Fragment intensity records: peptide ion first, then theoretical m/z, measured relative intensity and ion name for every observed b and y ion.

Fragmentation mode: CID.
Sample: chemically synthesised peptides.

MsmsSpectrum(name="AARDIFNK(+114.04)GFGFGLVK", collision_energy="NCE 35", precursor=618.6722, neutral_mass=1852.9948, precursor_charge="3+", peak_list={246.181: (6.0, "y2+"), 282.181: (1.0, "y5++"), 299.183: (4.0, "b3+"), 359.265: (2.0, "y3+"), 384.226: (2.0, "y7++"), 414.210: (16.0, "b4+"), 416.287: (12.0, "y4+"), 515.775: (45.0, "b8++"), 527.294: (32.0, "b5+"), 533.806: (37.0, "y9++"), 544.286: (14.0, "b9++"), 563.355: (18.0, "y5+"), 590.827: (20.0, "y10++"), 620.377: (1.0, "y6+"), 646.331: (7.0, "b11++"), 664.362: (10.0, "y11++"), 674.362: (39.0, "b6+"), 719.865: (4.0, "b12++"), 720.904: (8.0, "y12++"), 748.376: (4.0, "b13++"), 767.445: (38.0, "y7+"), 778.417: (3.0, "y13++"), 788.405: (71.0, "b7+"), 804.918: (7.0, "b14++"), 824.466: (100.0, "y8+"), 854.452: (92.0, "b15++"), 856.468: (3.0, "y14++"), 1030.543: (1.0, "b8+"), 1066.604: (4.0, "y9+")})

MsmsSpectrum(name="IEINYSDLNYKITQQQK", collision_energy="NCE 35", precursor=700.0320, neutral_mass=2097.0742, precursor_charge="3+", peak_list={243.134: (8.0, "b2+"), 356.218: (2.0, "b3+"), 470.261: (1.0, "b4+"), 632.336: (4.0, "y5+"), 633.324: (4.0, "b5+"), 677.338: (1.0, "b11++"), 689.870: (3.0, "y11++"), 733.880: (21.0, "b12++"), 814.918: (18.0, "y13++"), 871.939: (39.0, "y14++"), 873.515: (11.0, "y7+"), 928.481: (100.0, "y15++"), 993.002: (10.0, "y16++")})

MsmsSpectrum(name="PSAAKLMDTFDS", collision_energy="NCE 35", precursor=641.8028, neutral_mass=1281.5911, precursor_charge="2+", peak_list={221.077: (5.0, "y2+"), 256.129: (3.0, "b3+"), 284.676: (1.0, "b6++"), 327.166: (5.0, "b4+"), 350.197: (3.0, "b7++"), 368.145: (2.0, "y3+"), 455.261: (4.0, "b5+"), 458.234: (4.0, "b9++"), 469.193: (5.0, "y4+"), 478.723: (6.0, "y8++"), 531.768: (7.0, "b10++"), 568.345: (7.0, "b6+"), 584.220: (9.0, "y5+"), 589.282: (100.0, "b11++"), 593.276: (2.0, "y11++"), 699.386: (21.0, "b7+"), 715.260: (5.0, "y6+"), 814.413: (10.0, "b8+"), 828.344: (5.0, "y7+"), 915.460: (6.0, "b9+"), 956.439: (3.0, "y8+"), 1027.476: (3.0, "y9+"), 1062.529: (8.0, "b10+"), 1098.514: (5.0, "y10+"), 1177.556: (1.0, "b11+"), 1185.546: (2.0, "y11+")})

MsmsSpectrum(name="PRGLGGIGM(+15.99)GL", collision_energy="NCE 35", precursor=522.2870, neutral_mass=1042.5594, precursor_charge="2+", peak_list={189.123: (9.0, "y2+"), 254.161: (13.0, "b2+"), 311.183: (5.0, "b3+"), 326.200: (2.0, "b7++"), 336.159: (15.0, "y3+"), 354.711: (7.0, "b8++"), 393.180: (30.0, "y4+"), 424.267: (37.0, "b4+"), 428.229: (50.0, "b9++"), 456.740: (47.0, "b10++"), 473.761: (4.0, "y10++"), 481.288: (43.0, "b5+"), 506.264: (9.0, "y5+"), 538.310: (15.0, "b6+"), 563.286: (6.0, "y6+"), 620.307: (18.0, "y7+"), 651.394: (100.0, "b7+"), 708.415: (33.0, "b8+"), 733.391: (2.0, "y8+"), 790.413: (14.0, "y9+"), 855.451: (15.0, "b9+"), 912.472: (7.0, "b10+"), 946.514: (2.0, "y10+")})

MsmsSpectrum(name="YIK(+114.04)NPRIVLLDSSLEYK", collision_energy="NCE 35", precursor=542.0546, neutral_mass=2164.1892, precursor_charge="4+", peak_list={277.155: (18.0, "b2+"), 310.176: (23.0, "y2+"), 320.171: (7.0, "y5++"), 363.687: (21.0, "y6++"), 365.698: (1.0, "b5++"), 366.885: (4.0, "b8+++"), 404.580: (9.0, "b9+++"), 421.201: (31.0, "y7++"), 439.219: (41.0, "y3+"), 442.275: (34.0, "b10+++"), 443.748: (4.0, "b6++"), 477.743: (12.0, "y8++"), 479.277: (2.0, "y12+++"), 480.617: (55.0, "b11+++"), 500.290: (6.0, "b7++"), 509.628: (35.0, "b12+++"), 511.628: (5.0, "y13+++"), 519.293: (7.0, "b3+"), 549.825: (15.0, "b8++"), 552.303: (65.0, "y4+"), 576.333: (7.0, "b14+++"), 583.819: (2.0, "y10++"), 606.367: (100.0, "b9++"), 619.347: (9.0, "b15+++"), 630.355: (6.0, "y15+++"), 633.336: (4.0, "b4+"), 639.335: (27.0, "y5+"), 640.361: (11.0, "y11++"), 662.909: (42.0, "b10++"), 668.049: (5.0, "y16+++"), 673.702: (3.0, "b16+++"), 718.411: (4.0, "y12++"), 720.422: (35.0, "b11++"), 726.367: (27.0, "y6+"), 730.388: (1.0, "b5+"), 763.938: (14.0, "b12++"), 807.454: (15.0, "b13++"), 823.959: (10.0, "y14++"), 841.394: (21.0, "y7+"), 863.996: (1.0, "b14++"), 928.517: (2.0, "b15++"), 954.478: (1.0, "y8+")})

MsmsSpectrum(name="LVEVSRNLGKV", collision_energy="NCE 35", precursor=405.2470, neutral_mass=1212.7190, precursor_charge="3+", peak_list={213.160: (9.0, "b2+"), 342.202: (2.0, "b3+"), 343.719: (1.0, "y6++"), 387.235: (3.0, "y7++"), 436.769: (5.0, "y8++"), 501.291: (100.0, "y9++"), 530.330: (1.0, "y5+"), 548.827: (1.0, "b10++"), 550.825: (6.0, "y10++")})

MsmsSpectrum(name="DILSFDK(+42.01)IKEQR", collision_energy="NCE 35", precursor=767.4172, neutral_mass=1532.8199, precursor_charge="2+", peak_list={229.118: (3.0, "b2+"), 303.178: (7.0, "y2+"), 342.202: (2.0, "b3+"), 422.256: (5.0, "y6++"), 429.234: (2.0, "b4+"), 432.220: (7.0, "y3+"), 479.769: (3.0, "y7++"), 487.763: (2.0, "b8++"), 553.304: (4.0, "y8++"), 560.315: (13.0, "y4+"), 596.820: (20.0, "y9++"), 653.362: (24.0, "y10++"), 673.399: (6.0, "y5+"), 691.330: (2.0, "b6+"), 709.904: (100.0, "y11++"), 843.505: (12.0, "y6+"), 861.435: (4.0, "b7+"), 958.532: (10.0, "y7+"), 974.519: (4.0, "b8+"), 1102.614: (1.0, "b9+"), 1105.600: (9.0, "y8+"), 1192.632: (17.0, "y9+"), 1231.657: (5.0, "b10+"), 1305.716: (4.0, "y10+"), 1359.715: (7.0, "b11+")})

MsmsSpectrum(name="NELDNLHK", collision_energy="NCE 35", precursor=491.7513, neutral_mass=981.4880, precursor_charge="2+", peak_list={147.113: (3.0, "y1+"), 244.093: (27.0, "b2+"), 284.172: (5.0, "y2+"), 357.177: (18.0, "b3+"), 370.208: (6.0, "y6++"), 397.256: (3.0, "y3+"), 418.698: (1.0, "b7++"), 434.730: (10.0, "y7++"), 472.204: (7.0, "b4+"), 511.299: (16.0, "y4+"), 626.326: (47.0, "y5+"), 699.331: (4.0, "b6+"), 739.410: (100.0, "y6+"), 836.390: (17.0, "b7+"), 868.452: (2.0, "y7+")})

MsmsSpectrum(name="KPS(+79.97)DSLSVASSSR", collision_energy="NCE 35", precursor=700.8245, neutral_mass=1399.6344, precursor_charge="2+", peak_list={226.155: (72.0, "b2+"), 262.151: (7.0, "y2+"), 349.183: (13.0, "y3+"), 354.652: (6.0, "b6++"), 393.153: (3.0, "b3+"), 398.168: (3.0, "b7++"), 436.215: (30.0, "y4+"), 483.221: (3.0, "b9++"), 504.751: (3.0, "y10++"), 507.252: (54.0, "y5+"), 508.180: (38.0, "b4+"), 570.253: (8.0, "b11++"), 588.251: (18.0, "y11++"), 595.212: (8.0, "b5+"), 606.321: (78.0, "y6+"), 613.769: (5.0, "b12++"), 636.777: (49.0, "y12++"), 693.353: (34.0, "y7+"), 708.296: (6.0, "b6+"), 795.328: (4.0, "b7+"), 806.437: (21.0, "y8+"), 893.469: (72.0, "y9+"), 894.397: (30.0, "b8+"), 965.434: (11.0, "b9+"), 1008.496: (48.0, "y10+"), 1052.466: (1.0, "b10+"), 1139.498: (8.0, "b11+"), 1175.494: (100.0, "y11+"), 1226.530: (2.0, "b12+"), 1272.547: (4.0, "y12+")})

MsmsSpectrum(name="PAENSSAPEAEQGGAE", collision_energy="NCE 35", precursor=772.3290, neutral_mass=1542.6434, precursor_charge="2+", peak_list={276.119: (1.0, "y3+"), 298.140: (2.0, "b3+"), 333.140: (2.0, "y4+"), 412.183: (4.0, "b4+"), 461.199: (7.0, "y5+"), 499.215: (3.0, "b5+"), 586.247: (8.0, "b6+"), 590.242: (8.0, "y6+"), 657.284: (69.0, "b7+"), 661.279: (10.0, "y7+"), 754.337: (36.0, "b8+"), 883.379: (10.0, "b9+"), 887.374: (100.0, "y9+"), 954.416: (10.0, "b10+"), 958.411: (12.0, "y10+"), 1045.443: (5.0, "y11+"), 1083.459: (12.0, "b11+"), 1132.475: (3.0, "y12+"), 1211.517: (8.0, "b12+"), 1246.518: (2.0, "y13+"), 1268.539: (6.0, "b13+"), 1325.560: (2.0, "b14+")})

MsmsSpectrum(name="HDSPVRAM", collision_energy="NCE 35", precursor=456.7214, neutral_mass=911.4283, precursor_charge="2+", peak_list={253.093: (79.0, "b2+"), 340.125: (11.0, "b3+"), 346.677: (11.0, "b6++"), 377.197: (3.0, "y3+"), 382.196: (10.0, "b7++"), 437.178: (2.0, "b4+"), 536.246: (3.0, "b5+"), 573.318: (39.0, "y5+"), 660.350: (100.0, "y6+"), 775.377: (45.0, "y7+")})

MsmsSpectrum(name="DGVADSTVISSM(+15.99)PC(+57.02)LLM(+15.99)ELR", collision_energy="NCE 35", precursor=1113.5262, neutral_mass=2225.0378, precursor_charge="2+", peak_list={417.246: (2.0, "y3+"), 458.188: (2.0, "b5+"), 545.220: (2.0, "b6+"), 564.281: (6.0, "y4+"), 646.268: (2.0, "b7+"), 677.365: (7.0, "y5+"), 741.362: (1.0, "y12++"), 745.336: (10.0, "b8+"), 790.449: (4.0, "y6+"), 841.420: (4.0, "y14++"), 858.420: (18.0, "b9+"), 884.936: (2.0, "y15++"), 942.449: (2.0, "y16++"), 945.452: (7.0, "b10+"), 950.480: (1.0, "y7+"), 977.968: (2.0, "y17++"), 1027.502: (1.0, "y18++"), 1032.484: (4.0, "b11+"), 1047.533: (100.0, "y8+"), 1056.013: (2.0, "y19++"), 1179.520: (13.0, "b12+"), 1194.568: (18.0, "y9+"), 1281.600: (26.0, "y10+"), 1368.632: (70.0, "y11+"), 1436.603: (2.0, "b14+"), 1481.716: (38.0, "y12+"), 1549.687: (4.0, "b15+"), 1580.784: (6.0, "y13+"), 1662.771: (4.0, "b16+"), 1681.832: (2.0, "y14+"), 1768.864: (3.0, "y15+"), 1809.807: (2.0, "b17+")})

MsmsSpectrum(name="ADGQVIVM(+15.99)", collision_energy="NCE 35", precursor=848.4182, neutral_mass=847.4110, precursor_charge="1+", peak_list={265.122: (3.0, "y2+"), 372.151: (5.0, "b4+"), 378.206: (16.0, "y3+"), 471.220: (22.0, "b5+"), 477.274: (9.0, "y4+"), 584.304: (75.0, "b6+"), 605.333: (1.0, "y5+"), 662.354: (5.0, "y6+"), 683.372: (100.0, "b7+")})